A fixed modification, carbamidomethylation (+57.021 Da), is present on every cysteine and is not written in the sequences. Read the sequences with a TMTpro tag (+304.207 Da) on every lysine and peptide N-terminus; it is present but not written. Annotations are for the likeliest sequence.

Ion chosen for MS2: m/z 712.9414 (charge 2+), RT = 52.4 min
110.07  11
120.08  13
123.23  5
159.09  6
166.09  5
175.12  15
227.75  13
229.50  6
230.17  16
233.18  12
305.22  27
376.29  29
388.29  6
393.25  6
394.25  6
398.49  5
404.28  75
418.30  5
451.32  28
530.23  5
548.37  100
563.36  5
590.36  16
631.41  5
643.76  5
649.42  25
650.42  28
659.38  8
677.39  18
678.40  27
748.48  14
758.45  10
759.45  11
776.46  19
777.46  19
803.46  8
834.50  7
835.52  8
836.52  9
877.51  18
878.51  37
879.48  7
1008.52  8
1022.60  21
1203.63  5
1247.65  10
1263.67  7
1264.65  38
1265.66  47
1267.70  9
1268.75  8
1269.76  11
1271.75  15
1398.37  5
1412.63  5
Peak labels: 451.32 is y1, 548.37 is y2, 649.42 is y3, 748.48 is y4, 835.52 is y5, 404.28 is b1, 590.36 is b2, 677.39 is b3, 776.46 is b4, 877.51 is b5, 631.41 is y3-H2O, 659.38 is b3-H2O, 758.45 is b4-H2O, 376.29 is a1, 159.09 is imm. W, 305.22 is tag ion, 777.46 is b4 isotope
Putative peptide: VWSVTPK
Conf.: secure
Elemental formula: C55[13C]14H111N11[15N]4O16; Mass error: -0.1 ppm; Explained intensity: 48%; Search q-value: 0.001; From protein: Transcription initiation factor TFIID subunit 5 (TAF5, Q15542); Protein positions: 496-502; Precursor neutral mass: 1423.868 Da; Order not shown by the fragments: none

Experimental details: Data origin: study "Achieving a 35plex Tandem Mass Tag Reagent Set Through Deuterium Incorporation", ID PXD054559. Source organism: Homo sapiens. Experimental condition: material: cells. Digestion: trypsin. Spectra were acquired by HCD fragmentation.